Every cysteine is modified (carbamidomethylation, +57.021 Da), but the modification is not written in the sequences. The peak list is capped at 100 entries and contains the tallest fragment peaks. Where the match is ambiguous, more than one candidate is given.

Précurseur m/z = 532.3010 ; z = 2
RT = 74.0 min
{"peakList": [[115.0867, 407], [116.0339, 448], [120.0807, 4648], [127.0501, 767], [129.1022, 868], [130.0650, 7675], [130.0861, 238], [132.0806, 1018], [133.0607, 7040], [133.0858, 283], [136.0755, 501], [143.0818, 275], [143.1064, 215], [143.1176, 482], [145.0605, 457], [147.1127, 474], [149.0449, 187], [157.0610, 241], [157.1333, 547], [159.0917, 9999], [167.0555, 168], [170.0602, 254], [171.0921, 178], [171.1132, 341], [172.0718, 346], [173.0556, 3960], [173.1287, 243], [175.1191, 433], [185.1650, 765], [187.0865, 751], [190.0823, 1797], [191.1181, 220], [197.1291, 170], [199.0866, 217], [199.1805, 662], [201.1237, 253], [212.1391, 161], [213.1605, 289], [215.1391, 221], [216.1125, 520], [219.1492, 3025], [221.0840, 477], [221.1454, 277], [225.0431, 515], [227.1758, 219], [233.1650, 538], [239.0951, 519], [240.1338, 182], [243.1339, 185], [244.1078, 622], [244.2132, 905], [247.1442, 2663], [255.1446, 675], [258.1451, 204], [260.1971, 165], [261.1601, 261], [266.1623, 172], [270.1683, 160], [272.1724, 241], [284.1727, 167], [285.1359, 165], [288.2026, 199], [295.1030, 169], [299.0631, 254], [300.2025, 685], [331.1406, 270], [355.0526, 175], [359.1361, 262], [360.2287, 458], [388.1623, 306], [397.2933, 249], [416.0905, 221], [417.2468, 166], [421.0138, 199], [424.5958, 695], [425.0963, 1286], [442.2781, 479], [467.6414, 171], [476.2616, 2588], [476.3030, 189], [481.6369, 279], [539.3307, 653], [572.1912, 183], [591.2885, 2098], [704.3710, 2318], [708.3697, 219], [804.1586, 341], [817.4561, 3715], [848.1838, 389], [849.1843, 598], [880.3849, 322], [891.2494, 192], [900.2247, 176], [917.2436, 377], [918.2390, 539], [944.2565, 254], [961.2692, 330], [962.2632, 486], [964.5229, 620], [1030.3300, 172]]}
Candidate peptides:
1) VFIIDGFPR - 65%
2) VFLIDGFPR - 30%
The sequence fits with Ile and with Leu.
Observed mass: 1062.587 Da
Annotated peaks for the leading candidate: 120.0807 is immonium F, 175.1191 is y1, 219.1492 is a2, 247.1442 is b2, 255.1446 is y2-NH3, 272.1724 is y2, 360.2287 is b3, 476.2616 is y4, 591.2885 is y5, 704.3710 is y6, 817.4561 is y7, 964.5229 is y8

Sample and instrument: Sample origin: Entamoeba histolytica HM-1:IMSS. DSP crosslinking, anti-HA agarose immunoprecipitation, HA-peptide elution; SP3 cleanup, reduction/alkylation, on-bead trypsin digestion; nanoLC C18 reverse-phase, Orbitrap Fusion Lumos DDA with HCD; Mascot/Scaffold search. Sample details: strain: HM-1:IMSS; material: trophozoites; genotype: HA-EhRacM overexpression; treatment: DSP crosslinking; medium: BIS medium; extract: anti-HA co-immunoprecipitation eluate. Protease: trypsin. The instrument was Orbitrap Fusion Lumos.